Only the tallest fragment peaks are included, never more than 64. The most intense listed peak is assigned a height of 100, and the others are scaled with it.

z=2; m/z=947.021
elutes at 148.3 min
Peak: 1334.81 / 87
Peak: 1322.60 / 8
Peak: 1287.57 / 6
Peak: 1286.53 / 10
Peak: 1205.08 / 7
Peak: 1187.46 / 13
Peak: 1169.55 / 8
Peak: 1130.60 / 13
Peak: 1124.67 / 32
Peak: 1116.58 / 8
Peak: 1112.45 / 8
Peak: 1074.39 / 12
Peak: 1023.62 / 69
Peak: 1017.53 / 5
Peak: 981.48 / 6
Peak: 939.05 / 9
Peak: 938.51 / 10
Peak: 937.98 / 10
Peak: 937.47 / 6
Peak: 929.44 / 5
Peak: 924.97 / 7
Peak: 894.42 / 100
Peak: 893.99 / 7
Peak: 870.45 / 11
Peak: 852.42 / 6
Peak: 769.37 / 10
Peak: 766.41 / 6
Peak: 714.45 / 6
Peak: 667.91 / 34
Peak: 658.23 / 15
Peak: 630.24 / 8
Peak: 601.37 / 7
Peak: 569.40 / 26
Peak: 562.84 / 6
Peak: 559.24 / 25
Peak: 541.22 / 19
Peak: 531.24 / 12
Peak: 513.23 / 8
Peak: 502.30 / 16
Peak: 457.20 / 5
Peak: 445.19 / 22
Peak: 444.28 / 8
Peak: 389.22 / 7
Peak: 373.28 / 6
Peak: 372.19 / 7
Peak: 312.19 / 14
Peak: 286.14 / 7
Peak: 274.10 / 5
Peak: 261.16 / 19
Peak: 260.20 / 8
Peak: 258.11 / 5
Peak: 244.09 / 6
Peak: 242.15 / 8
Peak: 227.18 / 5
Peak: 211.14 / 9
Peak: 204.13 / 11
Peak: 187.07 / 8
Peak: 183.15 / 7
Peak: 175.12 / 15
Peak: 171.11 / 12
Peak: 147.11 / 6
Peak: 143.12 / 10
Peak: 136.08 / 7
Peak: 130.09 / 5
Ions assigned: 1334.81 -> y12, 1023.62 -> y9, 667.91 -> y12++, 1124.67 -> y10, 569.40 -> y5, 559.24 -> b6, 541.22 -> b6-H2O, 312.19 -> internal PIT, 171.11 -> b2, 531.24 -> a6, 938.51 -> parent-NH3++, 143.12 -> a2, 769.37 -> b8, 211.14 -> internal PI, 187.07 -> internal GE, 260.20 -> y2, 286.14 -> b3, 183.15 -> internal PI-CO, 147.11 -> y1, 562.84 -> y10++, 373.28 -> y3, 852.42 -> b9-H2O, 130.09 -> y1-NH3, 274.10 -> internal SGE, 227.18 -> internal LL
Peptide: GLDSGEPITPQTQPVLLK
Probability correct: 99%
Also possible: -
Molecular formula: C84H141N21O28; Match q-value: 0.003

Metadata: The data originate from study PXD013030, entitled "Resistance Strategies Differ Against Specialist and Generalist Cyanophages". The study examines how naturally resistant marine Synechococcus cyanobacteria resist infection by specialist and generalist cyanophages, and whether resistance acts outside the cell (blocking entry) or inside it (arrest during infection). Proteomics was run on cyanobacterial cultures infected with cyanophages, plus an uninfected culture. Sample conditions: organism: Synechococcus; treatment: cyanophage infection. Peptides were produced with trypsin as the protease. Peptides were fragmented with HCD and the spectra were recorded on Q Exactive.